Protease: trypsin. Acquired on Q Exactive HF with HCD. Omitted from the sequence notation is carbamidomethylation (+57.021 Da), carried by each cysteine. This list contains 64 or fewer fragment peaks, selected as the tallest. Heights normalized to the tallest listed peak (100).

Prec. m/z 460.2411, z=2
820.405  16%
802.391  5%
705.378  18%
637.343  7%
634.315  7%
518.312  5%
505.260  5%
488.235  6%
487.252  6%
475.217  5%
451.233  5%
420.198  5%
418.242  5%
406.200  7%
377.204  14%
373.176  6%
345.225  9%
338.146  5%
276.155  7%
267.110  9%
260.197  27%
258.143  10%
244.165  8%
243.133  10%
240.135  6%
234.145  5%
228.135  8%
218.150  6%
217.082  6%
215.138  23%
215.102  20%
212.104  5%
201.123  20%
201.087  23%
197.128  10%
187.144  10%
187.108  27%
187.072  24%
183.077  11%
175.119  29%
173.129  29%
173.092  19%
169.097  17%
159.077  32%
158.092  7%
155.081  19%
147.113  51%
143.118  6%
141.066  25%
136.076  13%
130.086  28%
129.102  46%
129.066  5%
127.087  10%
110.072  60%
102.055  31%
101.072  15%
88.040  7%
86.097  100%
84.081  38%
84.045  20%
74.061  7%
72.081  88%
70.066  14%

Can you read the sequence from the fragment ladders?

Neutral precursor mass: 918.468 Da, from m/z 460.2411 at charge 2+.

Start at 19.018 (water plus a proton) and follow the y series from the C-terminus:
y1 147.113: +128.095 = K
y2 276.155: +129.042 = E
y3 377.204: +101.049 = T
y4 505.260: +128.056 = Q
y6 705.378: +200.118 = tentatively L/I + S, or T + V, order unknown
y7 820.405: +115.027 = D
The gap from the last y ion to the whole peptide (MH+) is 99.07, which corresponds to V

Combined: VD{200.118}QTEK. These steps give only the mass of each gap.

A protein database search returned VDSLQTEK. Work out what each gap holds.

200.118 Da is SL, whose residues add up to 200.116.
The peptide's calculated mass is 918.466 Da.

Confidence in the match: 0.99
Fragment matches:
m/z 147.113: y1
m/z 276.155: y2
m/z 377.204: y3
m/z 505.260: y4
m/z 705.378: y6
m/z 820.405: y7
m/z 215.102: b2
m/z 129.102: y1-H2O
m/z 130.086: y1-NH3
m/z 258.143: y2-H2O
m/z 487.252: y4-H2O
m/z 488.235: y4-NH3
m/z 802.391: y7-H2O
m/z 187.108: a2
m/z 451.233: p-H2O++
m/z 72.081: immonium V
m/z 74.061: immonium T
m/z 84.045: immonium E-H2O
m/z 84.081: immonium K-NH3
m/z 86.097: immonium L/I
m/z 88.040: immonium D
m/z 101.072: immonium Q
m/z 102.055: immonium E